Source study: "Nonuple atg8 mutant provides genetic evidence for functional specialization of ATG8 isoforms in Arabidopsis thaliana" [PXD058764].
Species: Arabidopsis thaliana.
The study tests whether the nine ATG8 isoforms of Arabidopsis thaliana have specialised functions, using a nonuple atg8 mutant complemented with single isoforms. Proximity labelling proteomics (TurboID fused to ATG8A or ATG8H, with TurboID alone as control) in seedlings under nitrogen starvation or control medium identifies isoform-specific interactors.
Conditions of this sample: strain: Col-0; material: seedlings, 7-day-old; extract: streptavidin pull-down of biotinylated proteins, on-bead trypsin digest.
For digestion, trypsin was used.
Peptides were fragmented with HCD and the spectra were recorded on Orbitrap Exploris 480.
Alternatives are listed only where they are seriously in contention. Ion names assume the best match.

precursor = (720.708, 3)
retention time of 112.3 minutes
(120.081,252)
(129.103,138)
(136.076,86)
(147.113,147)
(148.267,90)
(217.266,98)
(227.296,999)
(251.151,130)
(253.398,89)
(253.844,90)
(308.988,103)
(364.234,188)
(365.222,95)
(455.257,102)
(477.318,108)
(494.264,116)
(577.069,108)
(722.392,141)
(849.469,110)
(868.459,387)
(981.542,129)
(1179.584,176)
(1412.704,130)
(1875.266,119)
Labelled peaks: y1 at 147.113; y3 at 365.222; y4 at 494.264; y7 at 868.459; y8 at 981.542; b2 at 251.151; b3 at 364.234; b4 at 477.318; b7 at 849.469; b10 at 1179.584; y1-H2O at 129.103; immonium F at 120.081
Matches:
* IHLLWGESDQIFNLEFAK (prob. 99%)
Calculated monoisotopic mass: 2159.1051 Da | Intensity explained: 48% | Bond coverage: 9 of 17 | Stretches of unproven order: I1-H2, W5-E7, S8-Q10, F12-L14, F16-A17